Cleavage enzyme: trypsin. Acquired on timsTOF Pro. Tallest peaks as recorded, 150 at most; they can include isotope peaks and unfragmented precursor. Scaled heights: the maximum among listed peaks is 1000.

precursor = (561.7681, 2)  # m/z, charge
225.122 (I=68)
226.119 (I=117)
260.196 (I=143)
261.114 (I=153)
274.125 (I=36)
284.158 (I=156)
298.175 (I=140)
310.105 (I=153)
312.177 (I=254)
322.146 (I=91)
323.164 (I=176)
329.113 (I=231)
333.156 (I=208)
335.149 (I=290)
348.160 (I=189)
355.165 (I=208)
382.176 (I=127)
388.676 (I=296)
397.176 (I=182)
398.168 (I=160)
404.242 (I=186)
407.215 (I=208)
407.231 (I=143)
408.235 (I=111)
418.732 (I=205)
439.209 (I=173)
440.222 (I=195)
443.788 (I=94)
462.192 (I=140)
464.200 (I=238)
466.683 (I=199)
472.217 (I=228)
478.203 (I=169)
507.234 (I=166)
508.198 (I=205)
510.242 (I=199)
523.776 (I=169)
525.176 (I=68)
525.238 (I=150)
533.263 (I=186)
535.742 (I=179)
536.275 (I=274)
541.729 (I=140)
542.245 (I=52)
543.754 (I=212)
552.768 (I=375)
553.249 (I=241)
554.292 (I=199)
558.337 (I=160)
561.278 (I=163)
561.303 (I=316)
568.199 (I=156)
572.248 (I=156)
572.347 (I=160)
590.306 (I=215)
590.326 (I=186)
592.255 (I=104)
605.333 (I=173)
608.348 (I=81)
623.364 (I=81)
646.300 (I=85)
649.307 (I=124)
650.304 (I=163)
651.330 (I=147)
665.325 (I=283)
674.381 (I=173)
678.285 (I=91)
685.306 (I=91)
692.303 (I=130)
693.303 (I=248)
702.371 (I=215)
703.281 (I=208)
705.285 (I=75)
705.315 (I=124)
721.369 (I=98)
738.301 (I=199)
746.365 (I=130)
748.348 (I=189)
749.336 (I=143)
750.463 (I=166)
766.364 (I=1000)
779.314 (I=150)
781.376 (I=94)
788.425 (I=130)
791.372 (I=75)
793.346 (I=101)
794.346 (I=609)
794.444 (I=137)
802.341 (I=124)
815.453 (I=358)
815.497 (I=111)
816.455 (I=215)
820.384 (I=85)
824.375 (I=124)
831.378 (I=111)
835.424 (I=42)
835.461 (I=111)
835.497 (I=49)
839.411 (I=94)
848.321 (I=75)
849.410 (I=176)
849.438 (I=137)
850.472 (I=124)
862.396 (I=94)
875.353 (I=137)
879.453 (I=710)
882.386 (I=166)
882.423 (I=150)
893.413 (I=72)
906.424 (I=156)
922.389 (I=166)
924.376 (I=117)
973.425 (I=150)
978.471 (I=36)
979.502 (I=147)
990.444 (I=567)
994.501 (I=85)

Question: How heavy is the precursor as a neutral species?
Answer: Using (m/z − 1.00728) × 2, the mass is 1121.522 Da.

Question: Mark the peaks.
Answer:
mz,ion
260.196,y2
407.231,y3
536.275,y4
665.325,y5
766.364,y6
879.453,y7
440.222,y7(2+)
702.371,y6-CH4SO
748.348,y6-H2O
749.336,y6-NH3
815.453,y7-CH4SO
552.768,p-H2O(2+)
816.455,y7-CH4SO+i

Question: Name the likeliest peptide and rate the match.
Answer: NELTEEM[Oxidation]LK (probable)